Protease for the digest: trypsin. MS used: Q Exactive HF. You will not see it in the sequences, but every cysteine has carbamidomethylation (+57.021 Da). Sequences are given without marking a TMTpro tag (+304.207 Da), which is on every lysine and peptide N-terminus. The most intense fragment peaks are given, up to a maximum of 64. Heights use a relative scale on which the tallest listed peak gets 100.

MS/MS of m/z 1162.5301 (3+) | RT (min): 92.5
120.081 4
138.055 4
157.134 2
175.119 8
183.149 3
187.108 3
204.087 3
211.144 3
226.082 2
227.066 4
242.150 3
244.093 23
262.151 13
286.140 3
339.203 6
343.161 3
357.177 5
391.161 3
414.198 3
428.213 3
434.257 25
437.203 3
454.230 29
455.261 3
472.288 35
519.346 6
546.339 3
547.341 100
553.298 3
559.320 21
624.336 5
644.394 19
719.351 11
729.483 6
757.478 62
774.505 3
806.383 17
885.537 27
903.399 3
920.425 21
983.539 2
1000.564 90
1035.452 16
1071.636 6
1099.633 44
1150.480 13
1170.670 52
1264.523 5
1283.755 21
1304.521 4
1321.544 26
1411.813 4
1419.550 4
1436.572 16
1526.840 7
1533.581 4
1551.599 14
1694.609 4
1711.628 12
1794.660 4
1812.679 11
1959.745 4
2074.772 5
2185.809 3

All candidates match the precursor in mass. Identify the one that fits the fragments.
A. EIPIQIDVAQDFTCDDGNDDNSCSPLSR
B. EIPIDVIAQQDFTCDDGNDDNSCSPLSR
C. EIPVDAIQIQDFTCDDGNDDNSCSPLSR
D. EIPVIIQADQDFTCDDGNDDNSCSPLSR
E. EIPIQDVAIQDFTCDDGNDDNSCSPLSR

E - EIPIQDVAIQDFTCDDGNDDNSCSPLSR. How many b and y ions does each candidate match? 25 for A, 24 for B, 24 for C, 23 for D and 28 for E.

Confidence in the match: high
Matched peaks: 547.341 b2 | 1000.564 b6 | 757.478 b4 | 1170.670 b8 | 1099.633 b7 | 472.288 y4 | 454.230 int PIQD | 885.537 b5 | 1321.544 y12 | 434.257 b1 | 244.093 int QD | 559.320 y5 | 920.425 y8 | 1283.755 b9 | 644.394 b3 | 806.383 y7 | 1436.572 y13 | 1035.452 y9 | 1551.599 y14 | 262.151 y2 | 1150.480 y10 | 1711.628 y15 | 1812.679 y16 | 719.351 y6 | 175.119 y1 | 1526.840 b11 | 519.346 a2 | 729.483 a4 | 339.203 int PIQ | 1071.636 a7 | 1264.523 y11 | 357.177 int IQD | 624.336 int PIQDVA | 2074.772 y18 | 1304.521 y12-17 | 1411.813 b10 | 120.081 Imm-F | 1959.745 y17 | 1794.660 y16-18 | 1694.609 y15-17 | 1533.581 y14-18 | 1419.550 y13-17 | 428.213 int AIQD | 286.140 int DVA | 343.161 int QDV | 553.298 int PIQDV | 455.261 y4-17 | 391.161 int QDF | 242.150 int IQ | 903.399 y8-17 | 183.149 int IP-28 | 2185.809 y19-17 | 414.198 int QDVA | 211.144 int IP | 983.539 b6-17